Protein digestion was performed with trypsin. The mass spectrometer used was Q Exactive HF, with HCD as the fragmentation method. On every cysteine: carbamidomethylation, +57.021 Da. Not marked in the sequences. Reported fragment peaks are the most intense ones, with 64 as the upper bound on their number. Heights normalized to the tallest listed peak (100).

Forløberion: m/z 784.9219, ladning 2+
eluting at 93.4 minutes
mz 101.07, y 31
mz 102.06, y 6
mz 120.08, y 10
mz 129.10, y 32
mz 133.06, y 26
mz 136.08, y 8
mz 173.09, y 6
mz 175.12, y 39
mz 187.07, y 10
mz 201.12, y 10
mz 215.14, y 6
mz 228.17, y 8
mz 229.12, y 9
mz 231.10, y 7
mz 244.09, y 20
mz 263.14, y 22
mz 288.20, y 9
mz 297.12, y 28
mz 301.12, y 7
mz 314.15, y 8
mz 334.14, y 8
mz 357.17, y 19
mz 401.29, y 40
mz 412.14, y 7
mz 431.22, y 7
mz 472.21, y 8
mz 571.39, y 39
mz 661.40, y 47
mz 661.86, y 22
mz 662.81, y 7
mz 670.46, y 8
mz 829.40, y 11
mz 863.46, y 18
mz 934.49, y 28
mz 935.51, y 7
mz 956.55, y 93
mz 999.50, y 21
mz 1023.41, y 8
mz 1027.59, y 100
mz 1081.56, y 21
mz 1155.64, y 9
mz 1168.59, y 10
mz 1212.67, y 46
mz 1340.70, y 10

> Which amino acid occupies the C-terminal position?
Arginine, i.e. R.

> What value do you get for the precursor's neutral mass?
The value is 1567.829 Da, the product of (m/z − 1.00728) and 2.

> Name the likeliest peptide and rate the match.
#1 LDQGQAGDNVGILLR, probability 0.99

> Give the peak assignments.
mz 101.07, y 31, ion Imm-Q
mz 102.06, y 6, ion none
mz 120.08, y 10, ion none
mz 129.10, y 32, ion none
mz 133.06, y 26, ion none
mz 136.08, y 8, ion none
mz 173.09, y 6, ion none
mz 175.12, y 39, ion y(1)
mz 187.07, y 10, ion none
mz 201.12, y 10, ion a(2)
mz 215.14, y 6, ion none
mz 228.17, y 8, ion none
mz 229.12, y 9, ion b(2)
mz 231.10, y 7, ion none
mz 244.09, y 20, ion internal DQ
mz 263.14, y 22, ion none
mz 288.20, y 9, ion y(2)
mz 297.12, y 28, ion none
mz 301.12, y 7, ion none
mz 314.15, y 8, ion internal QGQ
mz 334.14, y 8, ion none
mz 357.17, y 19, ion b(3)
mz 401.29, y 40, ion y(3)
mz 412.14, y 7, ion none
mz 431.22, y 7, ion none
mz 472.21, y 8, ion none
mz 571.39, y 39, ion y(5)
mz 661.40, y 47, ion none
mz 661.86, y 22, ion y(13)-18^2+
mz 662.81, y 7, ion none
mz 670.46, y 8, ion y(6)
mz 829.40, y 11, ion none
mz 863.46, y 18, ion none
mz 934.49, y 28, ion none
mz 935.51, y 7, ion none
mz 956.55, y 93, ion y(9)
mz 999.50, y 21, ion none
mz 1023.41, y 8, ion none
mz 1027.59, y 100, ion y(10)
mz 1081.56, y 21, ion none
mz 1155.64, y 9, ion y(11)
mz 1168.59, y 10, ion none
mz 1212.67, y 46, ion y(12)
mz 1340.70, y 10, ion none

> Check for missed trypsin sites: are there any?
Count: 0.